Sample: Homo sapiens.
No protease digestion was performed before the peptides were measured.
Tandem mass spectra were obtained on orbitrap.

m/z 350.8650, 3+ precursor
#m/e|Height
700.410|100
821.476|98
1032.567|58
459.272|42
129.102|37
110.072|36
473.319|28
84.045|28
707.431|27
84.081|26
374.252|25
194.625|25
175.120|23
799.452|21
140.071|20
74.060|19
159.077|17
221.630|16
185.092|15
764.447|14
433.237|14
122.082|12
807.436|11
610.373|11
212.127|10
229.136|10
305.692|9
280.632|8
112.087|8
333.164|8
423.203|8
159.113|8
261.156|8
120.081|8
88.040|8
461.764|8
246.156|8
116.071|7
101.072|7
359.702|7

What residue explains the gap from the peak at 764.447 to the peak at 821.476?
The peaks are 57.029 apart, matching glycine (G) with residue mass 57.021.

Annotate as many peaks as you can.
  175.12 y1 +R
  246.16 y2 +A
  374.25 y3 +K
  473.32 y4 +V
  610.37 y5 +H
  305.69 y5^2
  707.43 y6 +P
  764.45 y7 +G
  821.48 y8 +G
  461.76 y9^2 +T
  423.20 b5-H2O
  280.63 b6-H2O^2
  101.07 a1
  74.06 imm T
  84.05 imm Q-NH3
  84.08 imm K-NH3
  110.07 imm H
  112.09 imm R-NH3

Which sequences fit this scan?
QTGGPHVKAR [very high, 99%]

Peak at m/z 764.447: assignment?
Ion: y7. m/z: 764.447. Corresponds to the last 7 residues (GPHVKAR), charge 1+.

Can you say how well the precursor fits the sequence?
With a calculated m/z of 350.8650, the error comes to +0.1 ppm.

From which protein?
Filamin-A (FLNA, P21333), residues 1287 to 1296.